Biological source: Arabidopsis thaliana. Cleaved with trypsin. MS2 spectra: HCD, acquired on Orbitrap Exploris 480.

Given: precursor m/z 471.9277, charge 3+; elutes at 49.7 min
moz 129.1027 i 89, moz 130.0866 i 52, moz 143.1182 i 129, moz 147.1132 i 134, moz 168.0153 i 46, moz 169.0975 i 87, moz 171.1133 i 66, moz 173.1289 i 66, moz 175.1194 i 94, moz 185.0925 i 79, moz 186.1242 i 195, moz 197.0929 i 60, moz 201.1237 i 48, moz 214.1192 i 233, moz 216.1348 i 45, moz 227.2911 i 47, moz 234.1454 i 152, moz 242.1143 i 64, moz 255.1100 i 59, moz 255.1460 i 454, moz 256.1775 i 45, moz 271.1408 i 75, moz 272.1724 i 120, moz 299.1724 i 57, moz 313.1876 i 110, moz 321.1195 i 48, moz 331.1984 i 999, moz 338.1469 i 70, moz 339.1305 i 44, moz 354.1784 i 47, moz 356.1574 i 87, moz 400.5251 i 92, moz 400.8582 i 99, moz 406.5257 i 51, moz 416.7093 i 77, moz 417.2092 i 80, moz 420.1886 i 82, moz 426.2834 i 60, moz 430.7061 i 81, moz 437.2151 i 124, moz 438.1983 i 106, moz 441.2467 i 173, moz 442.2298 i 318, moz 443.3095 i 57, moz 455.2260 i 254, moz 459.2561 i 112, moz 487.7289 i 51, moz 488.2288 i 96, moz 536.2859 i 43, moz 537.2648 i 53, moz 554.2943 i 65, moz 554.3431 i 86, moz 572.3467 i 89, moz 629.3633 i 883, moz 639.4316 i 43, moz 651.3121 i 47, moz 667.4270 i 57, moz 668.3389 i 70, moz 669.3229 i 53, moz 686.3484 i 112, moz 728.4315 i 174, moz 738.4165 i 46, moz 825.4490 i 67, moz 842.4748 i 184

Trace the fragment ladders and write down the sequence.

At charge 3+, a precursor m/z of 471.9277 gives a neutral mass of 1412.761 Da.

y ions in order from the C-terminus, measured from water plus a proton (19.018):
y1 147.1132: +128.0954 = K
y2 234.1454: +87.0322 = S
y3 331.1984: +97.0530 = P
y4 459.2561: +128.0577 = Q
y5 572.3467: +113.0906 = L/I
y6 629.3633: +57.0166 = G
y7 728.4315: +99.0682 = V
y8 842.4748: +114.0433 = N
Gap between the last y ion and the whole peptide (MH+): 571.29 = an unassigned stretch

b ladder (N-terminus first), start = proton (1.007):
b2 214.1192: +213.1119 = perhaps G + R, or N + V (order unknown)
b3 271.1408: +57.0216 = G
b? 686.3484: +415.2076 = an unassigned stretch

Across the two ladders, b 271.1408 to the complement of y 842.4748: 301.16 = an unassigned stretch

Together the steps give {213.1119}G{301.16}NVGLQPSK, with each open stretch written as its mass. Mass does not tell L from I, so L stands for either.

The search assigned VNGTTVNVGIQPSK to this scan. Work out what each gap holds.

213.1119 Da is VN, whose residues add up to 213.111.
301.16 Da is TTV, whose residues add up to 301.164.
Total: 1412.762 Da calculated, 1412.761 Da from the precursor.

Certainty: very strong
Fragment annotation: 129.1027 = y1-H2O | 130.0866 = y1-NH3 | 143.1182 = GI-CO internal | 147.1132 = y1 | 171.1133 = GI internal | 173.1289 = TV-CO internal | 185.0925 = PS internal | 186.1242 = a2 | 197.0929 = b2-NH3 | 201.1237 = TV internal | 214.1192 = b2 | 216.1348 = y2-H2O | 234.1454 = y2 | 271.1408 = b3 | 299.1724 = GIQ internal | 313.1876 = y3-H2O | 331.1984 = y3 | 354.1784 = b4-H2O | 441.2467 = y4-H2O | 442.2298 = y4-NH3 | 455.2260 = b5-H2O | 459.2561 = y4 | 554.2943 = b6-H2O | 572.3467 = y5 | 629.3633 = y6 | 668.3389 = b7-H2O | 669.3229 = b7-NH3 | 686.3484 = b7 | 728.4315 = y7 | 825.4490 = y8-NH3 | 842.4748 = y8